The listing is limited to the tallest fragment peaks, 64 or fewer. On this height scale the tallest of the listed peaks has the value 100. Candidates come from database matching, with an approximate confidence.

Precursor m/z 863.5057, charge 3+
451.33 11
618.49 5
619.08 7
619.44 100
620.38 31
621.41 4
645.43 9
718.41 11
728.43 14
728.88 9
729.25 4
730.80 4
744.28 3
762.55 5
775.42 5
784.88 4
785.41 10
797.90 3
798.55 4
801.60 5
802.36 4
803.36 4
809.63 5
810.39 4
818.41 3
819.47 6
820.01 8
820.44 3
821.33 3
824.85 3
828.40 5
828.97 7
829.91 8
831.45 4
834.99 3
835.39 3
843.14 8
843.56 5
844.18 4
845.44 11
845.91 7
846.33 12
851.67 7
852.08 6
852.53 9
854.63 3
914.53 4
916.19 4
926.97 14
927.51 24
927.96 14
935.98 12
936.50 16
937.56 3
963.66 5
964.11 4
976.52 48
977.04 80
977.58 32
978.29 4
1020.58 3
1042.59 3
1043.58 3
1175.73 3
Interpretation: [+304.2071]-SPAQILQWQVLSNTVPAK[+304.2071]
Assignment confidence: high
Modified residues: a TMTpro tag on the N-terminus and a TMTpro tag on K18
Precursor error: -1.2 ppm
Matched intensity: 39%
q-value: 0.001
Residues the ladder does not order: S1-L6, W8-V10, S12-T14, P16-A17
Identified fragments: {"619.44": "y3", "976.52": "b15-18(2+)", "620.38": "y3 13C", "936.50": "b14(2+)", "728.43": "b10(2+)", "926.97": "b14-18(2+)", "718.41": "y4", "451.33": "y1", "785.41": "b11(2+)", "914.53": "b6", "1020.58": "y7", "1042.59": "b7"}

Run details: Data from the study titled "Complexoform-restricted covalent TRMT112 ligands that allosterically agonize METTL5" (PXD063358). Sample from Homo sapiens. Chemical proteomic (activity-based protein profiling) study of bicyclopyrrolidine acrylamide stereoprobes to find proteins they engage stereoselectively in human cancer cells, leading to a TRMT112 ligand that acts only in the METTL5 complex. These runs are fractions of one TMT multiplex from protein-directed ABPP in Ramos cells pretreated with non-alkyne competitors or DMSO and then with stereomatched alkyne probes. Sample conditions: strain: Ramos; material: cells; extract: streptavidin enrichment of probe-labelled proteins (protein-directed ABPP); method: TMT multiplex, MS3, Orbitrap; multiplexed conditions: DMSO or competitors FWG-1A, FWG-1B, FWG-2A, FWG-2B (50 µM, 3 h) followed by alkyne probes FWG-3A, FWG-3B, FWG-4A, FWG-4B (10 µM, 1 h); fraction: 03. The digestion used trypsin. Peptide fragmentation: CID. Fragments were measured at unit resolution, so match them within 0.5 m/z.